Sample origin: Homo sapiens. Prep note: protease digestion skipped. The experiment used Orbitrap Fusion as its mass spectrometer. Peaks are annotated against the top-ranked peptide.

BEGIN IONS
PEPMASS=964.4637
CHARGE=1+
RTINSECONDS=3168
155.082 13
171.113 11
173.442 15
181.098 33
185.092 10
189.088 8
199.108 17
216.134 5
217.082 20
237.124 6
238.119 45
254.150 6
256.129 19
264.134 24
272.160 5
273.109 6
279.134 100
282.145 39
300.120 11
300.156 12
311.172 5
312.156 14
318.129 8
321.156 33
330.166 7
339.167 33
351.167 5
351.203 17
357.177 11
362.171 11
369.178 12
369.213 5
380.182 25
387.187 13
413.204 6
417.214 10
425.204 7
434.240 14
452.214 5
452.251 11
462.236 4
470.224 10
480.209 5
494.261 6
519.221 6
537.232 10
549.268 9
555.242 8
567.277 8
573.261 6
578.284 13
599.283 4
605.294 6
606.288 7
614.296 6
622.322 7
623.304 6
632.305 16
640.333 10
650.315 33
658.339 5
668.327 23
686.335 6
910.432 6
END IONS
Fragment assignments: 279.13 [y2]; 238.12 [GPT-H2O internal]; 282.15 [ELG-H2O internal]; 380.18 [y3]; 668.33 [b7-H2O]; 217.08 [b2]; 256.13 [GPT internal]; 578.28 [y5]; 387.19 [b4]; 300.16 [ELG internal]; 369.18 [b4-H2O]; 357.18 [GPTT internal]; 362.17 [y3-H2O]; 567.28 [b6-H2O]; 189.09 [a2]; 330.17 [b3]; 686.34 [b7]; 369.21 [LGPT internal]; 658.34 [a7]
Interpretation: SELGPTTPY
ID confidence: 99%
Mods: none
Theoretical neutral mass: 963.4549 Da
Share of listed intensity explained: 44%
Bonds covered: 5 of 8
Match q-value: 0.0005
Protein match: Endophilin-B2 (SH3GLB2, Q9NR46)
Order not fixed by the main ion series: S1-E2, P5-T6, P8-Y9